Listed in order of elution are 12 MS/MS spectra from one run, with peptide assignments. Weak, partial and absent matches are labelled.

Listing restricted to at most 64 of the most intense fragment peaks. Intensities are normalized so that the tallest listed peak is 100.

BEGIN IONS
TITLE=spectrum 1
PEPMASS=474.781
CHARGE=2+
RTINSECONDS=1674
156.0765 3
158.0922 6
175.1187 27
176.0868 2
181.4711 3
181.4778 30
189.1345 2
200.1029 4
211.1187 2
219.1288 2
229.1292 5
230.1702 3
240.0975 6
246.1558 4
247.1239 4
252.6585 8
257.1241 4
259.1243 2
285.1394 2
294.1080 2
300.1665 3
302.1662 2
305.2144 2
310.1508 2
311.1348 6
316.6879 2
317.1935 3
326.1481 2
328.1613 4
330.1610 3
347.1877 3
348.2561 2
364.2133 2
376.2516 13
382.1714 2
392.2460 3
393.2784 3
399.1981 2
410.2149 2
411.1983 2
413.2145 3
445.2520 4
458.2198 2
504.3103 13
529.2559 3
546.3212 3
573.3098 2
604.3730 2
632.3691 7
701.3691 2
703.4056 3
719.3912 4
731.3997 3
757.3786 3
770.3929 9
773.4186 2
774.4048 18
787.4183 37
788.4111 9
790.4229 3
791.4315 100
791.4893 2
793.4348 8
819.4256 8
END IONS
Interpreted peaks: 175.1187 y1 +R, 246.1558 y2 +A, 317.1935 y3 +A, 445.2520 y5 +GA, 504.3103 b3 +(tmtpro)-GAA, 632.3691 b5 +GA, 703.4056 b6 +A, 158.0922 y1-NH3, 229.1292 y2-NH3, 300.1665 y3-NH3, 604.3730 a5, 305.2144 cleaved tag
Best hit: (tmtpro)-GAAGAAAR [45%]

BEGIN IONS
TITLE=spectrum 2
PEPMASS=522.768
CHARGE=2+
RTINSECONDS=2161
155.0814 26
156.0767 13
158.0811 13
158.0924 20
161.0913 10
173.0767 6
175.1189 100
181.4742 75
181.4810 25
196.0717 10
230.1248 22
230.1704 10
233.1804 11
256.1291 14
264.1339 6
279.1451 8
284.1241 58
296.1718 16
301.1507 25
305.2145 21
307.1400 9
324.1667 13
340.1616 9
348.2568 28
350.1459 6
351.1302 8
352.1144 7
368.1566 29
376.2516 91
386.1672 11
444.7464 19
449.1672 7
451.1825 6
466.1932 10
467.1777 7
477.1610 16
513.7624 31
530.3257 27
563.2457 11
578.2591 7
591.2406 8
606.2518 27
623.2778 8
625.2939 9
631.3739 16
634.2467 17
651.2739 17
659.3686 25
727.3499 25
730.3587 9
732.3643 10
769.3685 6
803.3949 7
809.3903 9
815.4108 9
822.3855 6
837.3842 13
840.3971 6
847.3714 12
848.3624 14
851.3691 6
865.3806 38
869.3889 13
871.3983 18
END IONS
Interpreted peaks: nothing assigned
Best hit: not identified

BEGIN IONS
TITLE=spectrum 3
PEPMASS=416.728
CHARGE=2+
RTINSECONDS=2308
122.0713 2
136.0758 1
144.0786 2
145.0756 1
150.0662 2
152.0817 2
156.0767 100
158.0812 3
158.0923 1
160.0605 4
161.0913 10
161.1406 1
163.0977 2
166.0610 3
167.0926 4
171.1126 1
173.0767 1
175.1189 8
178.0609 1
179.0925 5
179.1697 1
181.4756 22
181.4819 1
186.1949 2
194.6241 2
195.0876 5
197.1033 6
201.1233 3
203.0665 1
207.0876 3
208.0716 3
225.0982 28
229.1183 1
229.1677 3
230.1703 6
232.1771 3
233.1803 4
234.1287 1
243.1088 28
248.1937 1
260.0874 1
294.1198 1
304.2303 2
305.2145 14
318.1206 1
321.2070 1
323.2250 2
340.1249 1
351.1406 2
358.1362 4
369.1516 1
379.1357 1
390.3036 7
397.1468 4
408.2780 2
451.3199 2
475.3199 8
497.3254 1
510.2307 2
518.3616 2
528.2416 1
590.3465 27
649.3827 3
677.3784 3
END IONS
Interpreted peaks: nothing assigned
Best hit: no reliable match

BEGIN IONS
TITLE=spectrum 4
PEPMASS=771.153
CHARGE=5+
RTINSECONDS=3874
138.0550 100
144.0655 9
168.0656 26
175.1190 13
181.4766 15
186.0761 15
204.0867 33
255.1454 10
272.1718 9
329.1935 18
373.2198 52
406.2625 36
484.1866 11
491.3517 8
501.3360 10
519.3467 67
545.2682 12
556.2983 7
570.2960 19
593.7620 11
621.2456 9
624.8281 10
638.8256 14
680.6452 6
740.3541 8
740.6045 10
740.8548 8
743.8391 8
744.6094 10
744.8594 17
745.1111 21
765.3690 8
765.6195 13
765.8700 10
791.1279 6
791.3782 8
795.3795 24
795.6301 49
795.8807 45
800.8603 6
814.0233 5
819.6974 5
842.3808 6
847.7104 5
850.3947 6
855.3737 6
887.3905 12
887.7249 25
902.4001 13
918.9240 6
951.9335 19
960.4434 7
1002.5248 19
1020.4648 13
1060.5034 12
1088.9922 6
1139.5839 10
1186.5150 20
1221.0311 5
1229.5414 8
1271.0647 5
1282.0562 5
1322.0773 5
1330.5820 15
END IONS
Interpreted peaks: nothing assigned
Best hit: none found

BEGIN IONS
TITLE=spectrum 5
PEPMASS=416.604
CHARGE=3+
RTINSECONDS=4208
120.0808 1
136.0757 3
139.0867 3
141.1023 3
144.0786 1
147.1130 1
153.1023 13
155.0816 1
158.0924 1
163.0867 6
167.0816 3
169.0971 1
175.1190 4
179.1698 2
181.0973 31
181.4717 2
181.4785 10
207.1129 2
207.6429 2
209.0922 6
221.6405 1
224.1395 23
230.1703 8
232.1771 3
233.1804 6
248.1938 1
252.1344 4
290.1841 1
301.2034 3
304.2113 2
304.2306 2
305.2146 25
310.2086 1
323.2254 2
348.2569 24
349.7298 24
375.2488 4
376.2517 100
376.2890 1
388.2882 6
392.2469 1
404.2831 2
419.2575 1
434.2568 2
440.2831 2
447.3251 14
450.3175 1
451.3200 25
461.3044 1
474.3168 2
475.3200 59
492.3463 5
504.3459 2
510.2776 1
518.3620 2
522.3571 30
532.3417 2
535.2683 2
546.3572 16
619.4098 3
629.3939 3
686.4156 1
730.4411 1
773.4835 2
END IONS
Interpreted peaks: nothing assigned
Best hit: unidentified

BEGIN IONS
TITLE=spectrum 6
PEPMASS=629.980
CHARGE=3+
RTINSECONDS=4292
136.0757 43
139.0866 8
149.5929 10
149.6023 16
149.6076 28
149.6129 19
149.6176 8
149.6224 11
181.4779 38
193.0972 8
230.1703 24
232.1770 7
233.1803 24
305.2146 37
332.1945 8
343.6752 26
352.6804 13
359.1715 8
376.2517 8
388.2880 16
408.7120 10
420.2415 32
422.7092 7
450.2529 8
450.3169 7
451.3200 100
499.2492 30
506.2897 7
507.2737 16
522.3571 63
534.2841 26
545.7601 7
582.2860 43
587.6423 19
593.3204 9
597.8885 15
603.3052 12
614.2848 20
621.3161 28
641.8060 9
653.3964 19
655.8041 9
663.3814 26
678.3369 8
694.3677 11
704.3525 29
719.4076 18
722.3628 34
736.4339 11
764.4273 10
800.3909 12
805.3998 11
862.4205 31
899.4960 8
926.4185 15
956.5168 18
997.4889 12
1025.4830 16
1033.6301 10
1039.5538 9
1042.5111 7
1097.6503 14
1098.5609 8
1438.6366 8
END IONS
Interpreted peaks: nothing assigned
Best hit: no peptide assigned

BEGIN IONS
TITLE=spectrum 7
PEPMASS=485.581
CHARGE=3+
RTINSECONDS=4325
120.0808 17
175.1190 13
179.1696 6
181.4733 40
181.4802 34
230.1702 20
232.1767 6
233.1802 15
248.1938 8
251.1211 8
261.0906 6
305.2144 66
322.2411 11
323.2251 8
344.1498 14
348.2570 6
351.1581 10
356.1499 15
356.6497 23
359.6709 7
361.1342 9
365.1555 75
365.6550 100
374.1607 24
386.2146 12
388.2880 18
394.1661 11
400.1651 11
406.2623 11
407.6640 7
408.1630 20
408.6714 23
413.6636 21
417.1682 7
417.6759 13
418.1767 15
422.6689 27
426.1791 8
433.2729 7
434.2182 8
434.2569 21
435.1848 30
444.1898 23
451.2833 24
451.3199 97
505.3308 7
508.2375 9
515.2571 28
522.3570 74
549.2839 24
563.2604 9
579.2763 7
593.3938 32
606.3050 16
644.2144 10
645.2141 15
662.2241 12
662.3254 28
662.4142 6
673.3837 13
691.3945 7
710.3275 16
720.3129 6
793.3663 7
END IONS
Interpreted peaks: nothing assigned
Best hit: no confident match

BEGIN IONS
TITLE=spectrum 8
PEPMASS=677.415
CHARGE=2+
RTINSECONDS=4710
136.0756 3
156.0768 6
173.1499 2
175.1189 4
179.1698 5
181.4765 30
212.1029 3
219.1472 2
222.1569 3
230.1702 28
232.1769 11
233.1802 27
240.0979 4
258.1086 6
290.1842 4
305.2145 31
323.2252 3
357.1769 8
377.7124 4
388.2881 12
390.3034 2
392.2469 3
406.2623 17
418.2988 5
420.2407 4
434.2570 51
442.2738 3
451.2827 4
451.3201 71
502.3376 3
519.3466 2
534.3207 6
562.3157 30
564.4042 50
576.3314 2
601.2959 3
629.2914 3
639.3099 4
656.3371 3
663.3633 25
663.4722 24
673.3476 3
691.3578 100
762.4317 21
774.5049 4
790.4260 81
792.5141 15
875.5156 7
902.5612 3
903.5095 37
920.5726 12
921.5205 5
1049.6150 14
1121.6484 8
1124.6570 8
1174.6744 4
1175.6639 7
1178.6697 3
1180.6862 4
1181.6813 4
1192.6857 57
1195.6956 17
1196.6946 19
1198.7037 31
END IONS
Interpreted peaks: nothing assigned
Best hit: no reliable match

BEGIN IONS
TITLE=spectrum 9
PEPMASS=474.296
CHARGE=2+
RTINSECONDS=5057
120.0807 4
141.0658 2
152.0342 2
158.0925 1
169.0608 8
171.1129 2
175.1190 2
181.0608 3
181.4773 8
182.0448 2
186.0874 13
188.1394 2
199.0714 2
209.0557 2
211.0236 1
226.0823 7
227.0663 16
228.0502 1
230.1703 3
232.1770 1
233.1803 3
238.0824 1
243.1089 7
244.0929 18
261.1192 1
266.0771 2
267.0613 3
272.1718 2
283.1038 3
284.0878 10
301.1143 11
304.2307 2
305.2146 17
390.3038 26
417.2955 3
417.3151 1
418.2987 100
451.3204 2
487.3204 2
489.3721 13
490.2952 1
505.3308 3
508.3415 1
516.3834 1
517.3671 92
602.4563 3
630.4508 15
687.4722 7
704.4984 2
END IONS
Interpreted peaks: nothing assigned
Best hit: not identified

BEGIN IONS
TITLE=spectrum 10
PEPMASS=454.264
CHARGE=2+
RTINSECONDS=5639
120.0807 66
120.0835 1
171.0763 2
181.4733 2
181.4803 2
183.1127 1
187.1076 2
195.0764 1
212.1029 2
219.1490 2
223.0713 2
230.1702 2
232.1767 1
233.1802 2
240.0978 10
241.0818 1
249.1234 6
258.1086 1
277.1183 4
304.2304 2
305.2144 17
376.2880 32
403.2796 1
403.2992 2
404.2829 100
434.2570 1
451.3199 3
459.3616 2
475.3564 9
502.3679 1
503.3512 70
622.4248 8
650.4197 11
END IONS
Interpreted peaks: nothing assigned
Best hit: unassigned

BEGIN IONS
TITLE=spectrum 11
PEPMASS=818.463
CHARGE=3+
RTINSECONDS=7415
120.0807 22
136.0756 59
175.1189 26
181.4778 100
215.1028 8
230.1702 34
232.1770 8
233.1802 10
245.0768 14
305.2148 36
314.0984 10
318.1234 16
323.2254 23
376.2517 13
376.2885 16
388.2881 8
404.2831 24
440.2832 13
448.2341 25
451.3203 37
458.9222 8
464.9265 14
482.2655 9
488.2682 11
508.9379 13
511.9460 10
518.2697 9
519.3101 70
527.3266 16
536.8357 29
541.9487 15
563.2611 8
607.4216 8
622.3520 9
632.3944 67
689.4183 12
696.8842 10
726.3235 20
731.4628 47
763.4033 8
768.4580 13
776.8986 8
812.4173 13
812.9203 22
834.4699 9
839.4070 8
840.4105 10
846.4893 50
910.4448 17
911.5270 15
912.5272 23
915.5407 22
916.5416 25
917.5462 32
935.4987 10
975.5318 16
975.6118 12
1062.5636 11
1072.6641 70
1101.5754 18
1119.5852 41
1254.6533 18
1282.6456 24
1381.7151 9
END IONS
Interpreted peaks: nothing assigned
Best hit: no confident match

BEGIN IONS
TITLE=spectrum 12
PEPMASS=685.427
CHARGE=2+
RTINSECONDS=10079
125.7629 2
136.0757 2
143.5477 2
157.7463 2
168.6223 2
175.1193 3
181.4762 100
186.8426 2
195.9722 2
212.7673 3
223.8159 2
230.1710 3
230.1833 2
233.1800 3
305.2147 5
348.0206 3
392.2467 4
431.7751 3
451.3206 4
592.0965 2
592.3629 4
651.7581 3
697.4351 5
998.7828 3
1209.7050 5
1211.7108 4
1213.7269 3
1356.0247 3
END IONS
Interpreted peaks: nothing assigned
Best hit: no peptide assigned

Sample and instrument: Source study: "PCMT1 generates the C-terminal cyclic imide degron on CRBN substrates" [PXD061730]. The study covers Homo sapiens and Mus musculus. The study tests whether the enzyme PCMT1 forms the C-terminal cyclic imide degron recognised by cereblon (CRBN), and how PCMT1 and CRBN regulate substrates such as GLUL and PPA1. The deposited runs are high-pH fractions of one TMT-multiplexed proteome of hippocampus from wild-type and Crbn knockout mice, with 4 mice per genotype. Sample details: run type: fraction series; material: hippocampus; tmt channels: wild type and Crbn knockout mice (4 each); fraction: 14. The digesting enzyme was trypsin. Instrument used: Orbitrap Eclipse. Fragmentation used: HCD.